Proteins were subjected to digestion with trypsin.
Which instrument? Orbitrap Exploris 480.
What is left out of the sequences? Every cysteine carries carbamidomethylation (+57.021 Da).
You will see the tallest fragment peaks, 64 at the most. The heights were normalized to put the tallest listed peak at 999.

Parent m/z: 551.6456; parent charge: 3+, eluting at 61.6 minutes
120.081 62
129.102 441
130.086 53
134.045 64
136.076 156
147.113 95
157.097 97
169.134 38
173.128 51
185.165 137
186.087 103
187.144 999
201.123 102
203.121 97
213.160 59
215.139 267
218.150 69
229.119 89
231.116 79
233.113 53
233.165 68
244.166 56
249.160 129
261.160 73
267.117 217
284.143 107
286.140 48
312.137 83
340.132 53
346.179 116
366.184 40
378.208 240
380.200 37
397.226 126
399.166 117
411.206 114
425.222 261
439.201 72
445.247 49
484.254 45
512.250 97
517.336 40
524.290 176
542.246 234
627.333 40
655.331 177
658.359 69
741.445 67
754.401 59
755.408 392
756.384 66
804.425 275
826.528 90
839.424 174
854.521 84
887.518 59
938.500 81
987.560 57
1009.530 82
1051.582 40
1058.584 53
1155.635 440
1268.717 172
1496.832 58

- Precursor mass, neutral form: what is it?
  1651.915 Da, which is the difference m/z − 1.00728 multiplied by 3.

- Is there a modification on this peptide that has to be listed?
  No, there is none to report.

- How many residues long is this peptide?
  Residues: 15.

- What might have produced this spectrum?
  - GVEVLPVDRLEEVAK (prob. 0.99)

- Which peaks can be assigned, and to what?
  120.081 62 ?
129.102 441 a2
130.086 53 y1-NH3
134.045 64 ?
136.076 156 ?
147.113 95 y1
157.097 97 b2
169.134 38 ?
173.128 51 ?
185.165 137 ?
186.087 103 ?
187.144 999 ?
201.123 102 y2-NH3
203.121 97 ?
213.160 59 ?
215.139 267 ?
218.150 69 y2
229.119 89 ?
231.116 79 ?
233.113 53 ?
233.165 68 ?
244.166 56 ?
249.160 129 ?
261.160 73 ?
267.117 217 ?
284.143 107 ?
286.140 48 b3
312.137 83 ?
340.132 53 ?
346.179 116 ?
366.184 40 ?
378.208 240 ?
380.200 37 ?
397.226 126 ?
399.166 117 ?
411.206 114 ?
425.222 261 ?
439.201 72 ?
445.247 49 ?
484.254 45 ?
512.250 97 ?
517.336 40 ?
524.290 176 ?
542.246 234 ?
627.333 40 ?
655.331 177 ?
658.359 69 ?
741.445 67 ?
754.401 59 ?
755.408 392 ?
756.384 66 ?
804.425 275 ?
826.528 90 ?
839.424 174 ?
854.521 84 ?
887.518 59 ?
938.500 81 ?
987.560 57 ?
1009.530 82 ?
1051.582 40 ?
1058.584 53 y9
1155.635 440 y10
1268.717 172 y11
1496.832 58 y13

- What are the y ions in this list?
  y1, y2, y9, y10, y11 and y13.

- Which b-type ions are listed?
  b2 and b3.

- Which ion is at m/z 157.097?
  The ion b2 accounts for m/z 157.097: the first 2 residues (GV), charge 1+.

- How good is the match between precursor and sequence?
  Calculated m/z 551.6454 implies an error of +0.3 ppm.